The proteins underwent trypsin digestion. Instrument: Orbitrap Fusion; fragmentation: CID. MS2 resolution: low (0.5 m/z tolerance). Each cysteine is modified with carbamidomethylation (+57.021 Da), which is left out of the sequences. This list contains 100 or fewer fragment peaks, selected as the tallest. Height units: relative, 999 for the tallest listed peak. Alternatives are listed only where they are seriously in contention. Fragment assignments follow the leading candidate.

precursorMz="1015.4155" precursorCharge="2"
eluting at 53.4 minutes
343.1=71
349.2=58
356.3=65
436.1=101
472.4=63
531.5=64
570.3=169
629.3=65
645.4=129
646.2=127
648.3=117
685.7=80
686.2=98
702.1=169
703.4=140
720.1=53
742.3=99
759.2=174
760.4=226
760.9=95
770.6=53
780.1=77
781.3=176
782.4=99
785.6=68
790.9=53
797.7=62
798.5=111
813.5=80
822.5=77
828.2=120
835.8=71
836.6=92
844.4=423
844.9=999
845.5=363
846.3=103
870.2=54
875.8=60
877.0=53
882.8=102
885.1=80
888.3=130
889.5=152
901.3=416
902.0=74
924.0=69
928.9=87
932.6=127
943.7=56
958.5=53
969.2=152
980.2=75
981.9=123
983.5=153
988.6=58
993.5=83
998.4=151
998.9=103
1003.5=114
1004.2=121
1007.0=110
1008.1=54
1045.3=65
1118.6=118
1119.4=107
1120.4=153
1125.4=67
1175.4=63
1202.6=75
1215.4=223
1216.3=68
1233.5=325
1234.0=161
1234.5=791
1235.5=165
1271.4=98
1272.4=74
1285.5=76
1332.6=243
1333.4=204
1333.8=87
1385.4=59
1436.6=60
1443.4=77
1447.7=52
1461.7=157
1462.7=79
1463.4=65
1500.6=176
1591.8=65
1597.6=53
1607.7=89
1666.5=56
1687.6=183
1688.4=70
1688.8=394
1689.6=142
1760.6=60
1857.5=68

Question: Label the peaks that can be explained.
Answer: 531.5 y6, 645.4 y8, 702.1 y9, 759.2 y10, 888.3 y11, 1003.5 y12, 1118.6 y13, 1233.5 y14, 1332.6 y15, 1461.7 y16, 1687.6 y18, 844.4 y18++, 901.3 y19++, 1271.4 b11, 1385.4 b13, 570.3 y7-H2O, 742.3 y10-NH3, 1215.4 y14-H2O, 1125.4 b10-NH3, 1216.3 y14-H2O isotope, 1272.4 b11 isotope, 1333.4 y15 isotope, 1462.7 y16 isotope

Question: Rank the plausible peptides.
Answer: DNLPEEVDDDEGGGGGGGGQR
How sure: secure